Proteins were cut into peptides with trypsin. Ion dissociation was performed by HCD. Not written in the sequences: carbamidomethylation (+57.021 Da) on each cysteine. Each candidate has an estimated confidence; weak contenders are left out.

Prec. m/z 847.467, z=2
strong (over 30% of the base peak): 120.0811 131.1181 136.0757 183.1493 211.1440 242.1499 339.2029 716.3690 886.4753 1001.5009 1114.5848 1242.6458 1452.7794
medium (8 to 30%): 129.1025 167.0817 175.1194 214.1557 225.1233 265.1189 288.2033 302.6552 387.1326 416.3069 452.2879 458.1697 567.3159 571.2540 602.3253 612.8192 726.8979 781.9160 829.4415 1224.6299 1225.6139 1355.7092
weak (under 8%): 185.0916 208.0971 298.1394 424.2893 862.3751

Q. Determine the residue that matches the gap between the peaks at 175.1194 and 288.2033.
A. Observed difference: 113.0839. Matching residue: leucine or isoleucine (L/I). Residue mass: 113.0841.

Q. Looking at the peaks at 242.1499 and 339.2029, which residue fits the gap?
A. Difference 97.0530, in line with proline (P) (residue mass 97.0528).

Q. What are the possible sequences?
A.
- IQPLQIDGLNGEQLR (secure)

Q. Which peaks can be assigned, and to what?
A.
y(1) 175.1194
y(2) 288.2033
y(5) 602.3253
y(6) 716.3690
y(8) 886.4753
y(9) 1001.5009
y(10) 1114.5848
y(11) 1242.6458
y(13) 1452.7794
y(13)++ 726.8979
b(2) 242.1499
b(3) 339.2029
b(4) 452.2879
y(11)-H2O 1224.6299
y(11)-NH3 1225.6139
y(11)-H2O++ 612.8192
y(14)-H2O++ 781.9160
b(2)-NH3 225.1233
a(2) 214.1557
a(4) 424.2893
internal PL-CO 183.1493
internal PL 211.1440
internal PLQID 567.3159

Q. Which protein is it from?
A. Oncosphere protein tso22 (EmuJ_000962000, A0A068YHZ0), residues 182 to 196.